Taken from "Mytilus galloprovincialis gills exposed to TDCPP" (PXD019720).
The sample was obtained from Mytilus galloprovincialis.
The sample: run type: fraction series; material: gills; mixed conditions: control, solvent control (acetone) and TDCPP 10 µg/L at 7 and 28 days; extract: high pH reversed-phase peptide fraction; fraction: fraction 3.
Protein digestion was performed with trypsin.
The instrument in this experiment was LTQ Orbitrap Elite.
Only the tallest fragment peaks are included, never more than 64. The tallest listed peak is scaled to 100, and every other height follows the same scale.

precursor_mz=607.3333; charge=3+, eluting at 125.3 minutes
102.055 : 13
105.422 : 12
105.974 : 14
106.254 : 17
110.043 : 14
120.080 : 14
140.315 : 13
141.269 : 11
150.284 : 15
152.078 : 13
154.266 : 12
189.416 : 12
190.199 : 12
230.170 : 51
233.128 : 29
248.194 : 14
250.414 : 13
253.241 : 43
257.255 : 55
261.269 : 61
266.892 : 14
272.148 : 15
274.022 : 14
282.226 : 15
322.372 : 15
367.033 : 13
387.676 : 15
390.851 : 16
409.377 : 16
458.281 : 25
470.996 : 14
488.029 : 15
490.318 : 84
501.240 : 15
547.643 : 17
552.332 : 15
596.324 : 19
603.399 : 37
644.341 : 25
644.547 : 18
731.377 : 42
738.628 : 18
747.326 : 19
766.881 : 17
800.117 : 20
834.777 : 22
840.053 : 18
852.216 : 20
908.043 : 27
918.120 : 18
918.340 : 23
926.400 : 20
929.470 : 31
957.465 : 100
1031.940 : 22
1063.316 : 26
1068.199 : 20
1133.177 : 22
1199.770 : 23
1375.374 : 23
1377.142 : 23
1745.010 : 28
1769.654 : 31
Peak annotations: 490.318 -> y3; 603.399 -> y4; 458.281 -> b2; 644.341 -> b4; 731.377 -> b5; 957.465 -> b7; 929.470 -> a7; 102.055 -> immonium E; 230.170 -> whole tag
Best match: [+229.1629]-IDGESPEPYLGGK[+229.1629]
P(correct): 99%
Alternatives: none found
Mods: a TMT 6/10/11-plex tag on the N-terminus and a TMT 6/10/11-plex tag on K13 | Calculated mass: 1818.9769 Da | Explained intensity: 28% | Protein's organism: Mytilus galloprovincialis | Neutral mass: 1818.978 Da | Order not fixed by the main ion series: I1-D2, G3-E4, P6-E7, P8-Y9, G11-K13